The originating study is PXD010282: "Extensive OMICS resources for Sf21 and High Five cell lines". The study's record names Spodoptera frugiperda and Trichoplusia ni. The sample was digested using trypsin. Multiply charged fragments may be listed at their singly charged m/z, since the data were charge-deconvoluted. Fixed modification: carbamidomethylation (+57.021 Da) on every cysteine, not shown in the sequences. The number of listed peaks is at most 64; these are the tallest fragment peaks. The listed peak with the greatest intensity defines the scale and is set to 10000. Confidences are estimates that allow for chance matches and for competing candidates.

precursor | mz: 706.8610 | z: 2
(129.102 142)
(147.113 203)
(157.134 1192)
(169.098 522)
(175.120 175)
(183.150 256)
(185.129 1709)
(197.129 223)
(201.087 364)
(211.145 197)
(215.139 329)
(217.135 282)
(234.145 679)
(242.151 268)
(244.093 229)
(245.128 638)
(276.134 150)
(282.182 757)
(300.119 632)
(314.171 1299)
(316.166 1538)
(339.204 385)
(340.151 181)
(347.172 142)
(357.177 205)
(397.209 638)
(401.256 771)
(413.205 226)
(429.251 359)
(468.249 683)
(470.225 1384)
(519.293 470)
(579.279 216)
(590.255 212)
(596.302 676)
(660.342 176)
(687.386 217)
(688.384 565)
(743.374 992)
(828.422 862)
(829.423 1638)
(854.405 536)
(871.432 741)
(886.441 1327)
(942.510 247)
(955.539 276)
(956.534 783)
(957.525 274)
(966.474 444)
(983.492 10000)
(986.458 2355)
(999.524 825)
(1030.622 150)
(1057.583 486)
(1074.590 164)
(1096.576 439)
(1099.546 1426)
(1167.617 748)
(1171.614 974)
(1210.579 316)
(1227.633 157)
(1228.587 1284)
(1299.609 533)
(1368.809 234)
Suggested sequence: LAELDQFQAYSK
Probability: 0.90
Modifications: none
Elemental formula: C64H97N15O21
Mass error: +6.4 ppm
Intensity explained: 32%
Bonds covered: 10 of 11
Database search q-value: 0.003
Protein's organism: Trichoplusia ni
Fragment ions:
(129.102 142) (y1-H2O)
(147.113 203) (y1)
(157.134 1192) (a2)
(169.098 522) (unknown)
(175.120 175) (unknown)
(183.150 256) (unknown)
(185.129 1709) (b2)
(197.129 223) (unknown)
(201.087 364) (unknown)
(211.145 197) (unknown)
(215.139 329) (unknown)
(217.135 282) (unknown)
(234.145 679) (y2)
(242.151 268) (unknown)
(244.093 229) (unknown)
(245.128 638) (unknown)
(276.134 150) (unknown)
(282.182 757) (unknown)
(300.119 632) (unknown)
(314.171 1299) (b3)
(316.166 1538) (unknown)
(339.204 385) (unknown)
(340.151 181) (unknown)
(347.172 142) (internal FQA)
(357.177 205) (internal LDQ)
(397.209 638) (y3)
(401.256 771) (unknown)
(413.205 226) (unknown)
(429.251 359) (unknown)
(468.249 683) (y4)
(470.225 1384) (unknown)
(519.293 470) (unknown)
(579.279 216) (y5-NH3)
(590.255 212) (unknown)
(596.302 676) (y5)
(660.342 176) (unknown)
(687.386 217) (unknown)
(688.384 565) (unknown)
(743.374 992) (y6)
(828.422 862) (unknown)
(829.423 1638) (unknown)
(854.405 536) (y7-NH3)
(871.432 741) (y7)
(886.441 1327) (unknown)
(942.510 247) (unknown)
(955.539 276) (unknown)
(956.534 783) (unknown)
(957.525 274) (unknown)
(966.474 444) (unknown)
(983.492 10000) (unknown)
(986.458 2355) (y8)
(999.524 825) (unknown)
(1030.622 150) (unknown)
(1057.583 486) (unknown)
(1074.590 164) (unknown)
(1096.576 439) (unknown)
(1099.546 1426) (y9)
(1167.617 748) (unknown)
(1171.614 974) (unknown)
(1210.579 316) (y10-H2O)
(1227.633 157) (unknown)
(1228.587 1284) (y10)
(1299.609 533) (unknown)
(1368.809 234) (unknown)